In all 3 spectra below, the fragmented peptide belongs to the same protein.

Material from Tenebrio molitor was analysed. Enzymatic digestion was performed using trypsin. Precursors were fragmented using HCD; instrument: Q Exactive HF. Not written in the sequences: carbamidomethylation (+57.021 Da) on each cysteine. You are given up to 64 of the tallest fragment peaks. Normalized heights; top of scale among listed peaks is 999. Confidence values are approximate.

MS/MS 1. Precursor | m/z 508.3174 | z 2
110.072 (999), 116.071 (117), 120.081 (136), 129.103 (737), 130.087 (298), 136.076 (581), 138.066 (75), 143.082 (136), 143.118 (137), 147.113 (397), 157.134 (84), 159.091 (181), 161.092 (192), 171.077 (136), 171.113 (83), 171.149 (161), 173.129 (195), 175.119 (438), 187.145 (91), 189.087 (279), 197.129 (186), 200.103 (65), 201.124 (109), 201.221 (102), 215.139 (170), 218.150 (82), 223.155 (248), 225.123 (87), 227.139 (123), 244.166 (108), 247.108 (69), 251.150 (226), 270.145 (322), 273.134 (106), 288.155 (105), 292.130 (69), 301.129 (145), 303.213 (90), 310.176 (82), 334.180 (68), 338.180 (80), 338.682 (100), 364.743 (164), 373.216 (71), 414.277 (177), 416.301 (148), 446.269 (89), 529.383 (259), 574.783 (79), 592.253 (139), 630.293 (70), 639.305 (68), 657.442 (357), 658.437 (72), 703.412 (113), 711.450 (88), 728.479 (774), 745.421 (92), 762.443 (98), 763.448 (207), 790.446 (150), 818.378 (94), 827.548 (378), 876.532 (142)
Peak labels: [(175.119, "y1"), (303.213, "y2"), (416.301, "y3"), (529.383, "y4"), (657.442, "y5"), (728.479, "y6"), (364.743, "y6 2+"), (827.548, "y7"), (414.277, "y7 2+"), (189.087, "b2"), (288.155, "b3"), (711.450, "y6-NH3"), (171.077, "b2-H2O"), (270.145, "b3-H2O"), (161.092, "a2")]
ID: STVAQILKR
How sure: 99%

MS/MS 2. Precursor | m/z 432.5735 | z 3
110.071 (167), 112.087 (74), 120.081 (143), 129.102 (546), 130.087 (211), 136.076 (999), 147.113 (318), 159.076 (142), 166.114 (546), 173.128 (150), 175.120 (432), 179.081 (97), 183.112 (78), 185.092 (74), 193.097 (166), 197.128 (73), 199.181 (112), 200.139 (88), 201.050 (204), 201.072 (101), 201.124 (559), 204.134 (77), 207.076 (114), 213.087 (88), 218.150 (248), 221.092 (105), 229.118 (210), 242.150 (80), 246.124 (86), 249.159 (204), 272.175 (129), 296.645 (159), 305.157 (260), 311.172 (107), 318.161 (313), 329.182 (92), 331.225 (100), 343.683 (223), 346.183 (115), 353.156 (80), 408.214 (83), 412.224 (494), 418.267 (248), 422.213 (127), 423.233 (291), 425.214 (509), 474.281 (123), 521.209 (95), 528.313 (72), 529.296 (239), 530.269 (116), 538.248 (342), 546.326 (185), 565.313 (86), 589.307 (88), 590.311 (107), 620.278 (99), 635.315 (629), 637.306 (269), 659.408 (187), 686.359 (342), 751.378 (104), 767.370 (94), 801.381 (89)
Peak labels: [(147.113, "y1"), (218.150, "y2"), (418.267, "y4"), (546.326, "y5"), (659.408, "y6"), (353.156, "b3"), (637.306, "b6"), (129.102, "y1-H2O"), (130.087, "y1-NH3"), (200.139, "y2-H2O"), (201.124, "y2-NH3"), (528.313, "y5-H2O"), (529.296, "y5-NH3"), (521.209, "b5-NH3"), (620.278, "b6-NH3"), (311.172, "int. LQS-H2O"), (329.182, "int. LQS"), (422.213, "int. HQGV"), (110.071, "imm(H)")]
ID: TNHQGVLQSIAK
How sure: 99%

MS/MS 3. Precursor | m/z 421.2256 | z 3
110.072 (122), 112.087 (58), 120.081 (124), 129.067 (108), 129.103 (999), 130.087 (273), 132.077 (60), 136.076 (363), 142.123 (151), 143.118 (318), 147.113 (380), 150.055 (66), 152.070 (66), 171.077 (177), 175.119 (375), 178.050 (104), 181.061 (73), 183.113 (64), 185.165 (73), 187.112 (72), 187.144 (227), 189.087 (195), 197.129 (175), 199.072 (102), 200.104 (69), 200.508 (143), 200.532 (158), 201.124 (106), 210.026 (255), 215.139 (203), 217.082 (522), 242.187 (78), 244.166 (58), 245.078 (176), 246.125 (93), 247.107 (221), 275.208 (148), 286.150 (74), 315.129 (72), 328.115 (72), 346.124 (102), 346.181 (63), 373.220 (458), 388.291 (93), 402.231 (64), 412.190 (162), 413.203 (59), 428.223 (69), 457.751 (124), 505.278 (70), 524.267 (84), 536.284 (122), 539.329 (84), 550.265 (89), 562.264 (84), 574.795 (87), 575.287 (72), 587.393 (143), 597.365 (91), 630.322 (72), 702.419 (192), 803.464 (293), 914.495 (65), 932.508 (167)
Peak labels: [(147.113, "y1"), (275.208, "y2"), (388.291, "y3"), (587.393, "y5"), (702.419, "y6"), (803.464, "y7"), (402.231, "y7 2+"), (932.508, "y8"), (524.267, "y9 2+"), (574.795, "y10 2+"), (215.139, "b2"), (129.103, "y1-H2O"), (130.087, "y1-NH3"), (914.495, "y8-H2O"), (457.751, "y8-H2O 2+"), (197.129, "b2-H2O"), (187.144, "a2"), (315.129, "int. DAQ"), (328.115, "int. TDE-H2O"), (346.124, "int. TDE")]
ID: ITDETDAQLKK
How sure: 99%

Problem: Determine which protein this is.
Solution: ATP synthase subunit alpha (GEV33_002943, A0A8J6LEG5).

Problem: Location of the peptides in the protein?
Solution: STVAQILKR (86-94), TNHQGVLQSIAK (349-360), ITDETDAQLKK (364-374).

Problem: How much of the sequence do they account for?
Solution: Residue count: 32 covered of 571 total (6%).